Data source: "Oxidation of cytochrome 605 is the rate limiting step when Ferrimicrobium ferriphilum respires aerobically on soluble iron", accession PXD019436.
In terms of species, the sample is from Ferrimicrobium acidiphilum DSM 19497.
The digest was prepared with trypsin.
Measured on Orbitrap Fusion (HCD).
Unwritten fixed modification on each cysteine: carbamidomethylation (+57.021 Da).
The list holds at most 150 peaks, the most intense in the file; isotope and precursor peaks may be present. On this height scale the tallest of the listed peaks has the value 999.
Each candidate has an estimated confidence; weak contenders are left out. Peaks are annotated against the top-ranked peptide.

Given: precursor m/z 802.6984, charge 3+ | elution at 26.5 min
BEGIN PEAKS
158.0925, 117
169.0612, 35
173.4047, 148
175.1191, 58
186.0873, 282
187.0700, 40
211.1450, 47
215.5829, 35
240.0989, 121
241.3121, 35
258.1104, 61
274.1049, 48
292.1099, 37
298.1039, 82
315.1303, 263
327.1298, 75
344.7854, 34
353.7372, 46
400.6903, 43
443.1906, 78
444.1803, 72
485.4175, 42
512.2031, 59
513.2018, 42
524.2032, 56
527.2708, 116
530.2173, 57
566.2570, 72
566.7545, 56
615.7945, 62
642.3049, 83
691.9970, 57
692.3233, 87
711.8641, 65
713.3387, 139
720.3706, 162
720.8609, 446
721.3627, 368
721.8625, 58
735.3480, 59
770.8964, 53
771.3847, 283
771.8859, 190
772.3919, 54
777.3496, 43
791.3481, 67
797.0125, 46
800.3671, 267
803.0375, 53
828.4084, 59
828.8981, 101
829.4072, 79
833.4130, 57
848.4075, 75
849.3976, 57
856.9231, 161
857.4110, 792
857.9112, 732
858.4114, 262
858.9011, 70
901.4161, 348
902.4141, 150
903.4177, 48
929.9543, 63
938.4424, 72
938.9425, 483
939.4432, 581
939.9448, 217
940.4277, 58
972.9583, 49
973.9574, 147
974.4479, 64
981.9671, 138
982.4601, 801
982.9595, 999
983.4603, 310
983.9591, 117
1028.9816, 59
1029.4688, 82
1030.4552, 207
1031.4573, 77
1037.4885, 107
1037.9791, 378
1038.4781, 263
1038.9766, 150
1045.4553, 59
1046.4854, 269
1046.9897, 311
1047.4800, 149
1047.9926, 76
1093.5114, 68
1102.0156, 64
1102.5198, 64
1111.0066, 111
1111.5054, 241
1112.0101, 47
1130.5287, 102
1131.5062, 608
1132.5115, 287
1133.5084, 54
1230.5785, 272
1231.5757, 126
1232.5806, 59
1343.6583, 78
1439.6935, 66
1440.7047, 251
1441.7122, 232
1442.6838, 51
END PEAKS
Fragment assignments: 175.1191 (y1), 527.2708 (y4), 642.3049 (y5), 713.3387 (y6), 800.3671 (y7), 400.6903 (y7 2+), 901.4161 (y8), 1030.4552 (y9), 1131.5062 (y10), 566.2570 (y10 2+), 1230.5785 (y11), 615.7945 (y11 2+), 1343.6583 (y12), 1440.7047 (y13), 720.8609 (y13 2+), 771.3847 (y14 2+), 828.8981 (y15 2+), 857.4110 (y16 2+), 938.9425 (y17 2+), 982.4601 (y18 2+), 1046.4854 (y19 2+), 1111.0066 (y20 2+), 186.0873 (b2), 315.1303 (b3), 443.1906 (b4), 530.2173 (b5), 711.8641 (y13-H2O 2+), 848.4075 (y16-H2O 2+), 1037.4885 (y19-H2O 2+), 1037.9791 (y19-NH3 2+), 1102.0156 (y20-H2O 2+), 169.0612 (b2-NH3), 298.1039 (b3-NH3), 158.0925 (a2), 211.1450 (int. PI), 240.0989 (int. EQ-H2O), 258.1104 (int. EQ), 274.1049 (int. GDT), 566.7545 (y10 2+ M+1), 721.3627 (y13 2+ M+1), 721.8625 (y13 2+ M+2), 771.8859 (y14 2+ M+1), 772.3919 (y14 2+ M+2), 829.4072 (y15 2+ M+1), 857.9112 (y16 2+ M+1), 858.4114 (y16 2+ M+2), 902.4141 (y8 M+1), 903.4177 (y8 M+2), 939.4432 (y17 2+ M+1), 939.9448 (y17 2+ M+2), 982.9595 (y18 2+ M+1), 983.4603 (y18 2+ M+2), 983.9591 (y18 2+ M+3), 1031.4573 (y9 M+1), 1038.4781 (y19-NH3 2+ M+1), 1038.9766 (y19-NH3 2+ M+2), 1046.9897 (y19 2+ M+1), 1102.5198 (y20-H2O 2+ M+1), 1111.5054 (y20 2+ M+1), 1112.0101 (y20 2+ M+2), 1132.5115 (y10 M+1), 1133.5084 (y10 M+2), 1231.5757 (y11 M+1), 1232.5806 (y11 M+2), 1441.7122 (y13 M+1)
Putative IDs:
1. NAEQSYGDTPIVTQ(deam)TSADSQHR	very strong, 98%
Modified residues: deamidation on Q14
Elemental formula: C98H152N30O41
Theoretical neutral mass: 2405.0731 Da
Matched intensity: 82%
Protein: Long-chain-fatty-acid--CoA ligase (FEAC_00250, A0A0D8FY06)
Organism: Ferrimicrobium acidiphilum
Order not shown by the fragments: N1-A2, S19-H21